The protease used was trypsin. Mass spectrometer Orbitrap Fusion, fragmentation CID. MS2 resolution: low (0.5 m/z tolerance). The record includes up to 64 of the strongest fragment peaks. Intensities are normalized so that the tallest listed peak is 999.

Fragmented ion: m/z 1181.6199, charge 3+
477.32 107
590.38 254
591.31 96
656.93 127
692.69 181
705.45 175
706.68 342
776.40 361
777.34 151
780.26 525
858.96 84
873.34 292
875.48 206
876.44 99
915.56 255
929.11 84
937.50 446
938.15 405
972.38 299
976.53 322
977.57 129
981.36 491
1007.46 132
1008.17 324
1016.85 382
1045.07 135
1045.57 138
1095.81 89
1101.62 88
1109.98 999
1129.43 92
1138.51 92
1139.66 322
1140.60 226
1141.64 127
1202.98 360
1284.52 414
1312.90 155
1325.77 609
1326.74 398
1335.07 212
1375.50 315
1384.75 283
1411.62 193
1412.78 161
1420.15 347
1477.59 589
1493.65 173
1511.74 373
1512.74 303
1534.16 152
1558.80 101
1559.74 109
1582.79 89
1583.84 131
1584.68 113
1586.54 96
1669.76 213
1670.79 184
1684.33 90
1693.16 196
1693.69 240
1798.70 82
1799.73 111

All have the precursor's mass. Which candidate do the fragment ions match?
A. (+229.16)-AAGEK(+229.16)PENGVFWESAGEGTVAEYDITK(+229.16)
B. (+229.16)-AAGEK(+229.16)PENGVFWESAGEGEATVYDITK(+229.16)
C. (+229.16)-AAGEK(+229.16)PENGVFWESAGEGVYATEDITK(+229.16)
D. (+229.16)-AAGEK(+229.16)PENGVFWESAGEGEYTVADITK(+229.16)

D, namely (+229.16)-AAGEK(+229.16)PENGVFWESAGEGEYTVADITK(+229.16).

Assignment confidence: 99%
Assigned peaks: 477.32 (y_2); 590.38 (y_3); 591.31 (y_3 13C); 656.93 (b_9²⁺); 705.45 (y_4); 706.68 (b_10²⁺); 776.40 (y_5); 777.34 (y_5 13C); 780.26 (b_11²⁺); 875.48 (y_6); 876.44 (y_6 13C); 915.56 (b_5); 937.50 (b_13²⁺); 976.53 (y_7); 977.57 (y_7 13C); 981.36 (b_14²⁺); 1007.46 (b_15-H2O²⁺); 1016.85 (b_15²⁺); 1045.07 (b_16²⁺); 1109.98 (b_17²⁺); 1138.51 (b_18²⁺); 1139.66 (y_8); 1140.60 (y_8 13C); 1202.98 (b_19²⁺); 1284.52 (b_20²⁺); 1325.77 (y_10); 1326.74 (y_10 13C); 1335.07 (b_21²⁺); 1420.15 (b_23²⁺); 1477.59 (b_24²⁺); 1493.65 (y_23²⁺ or y_12-H2O); 1511.74 (y_12); 1512.74 (y_12 13C); 1534.16 (b_25²⁺); 1558.80 (b_11); 1559.74 (b_11 13C); 1582.79 (y_13); 1586.54 (y_25²⁺); 1669.76 (y_14); 1670.79 (y_14 13C)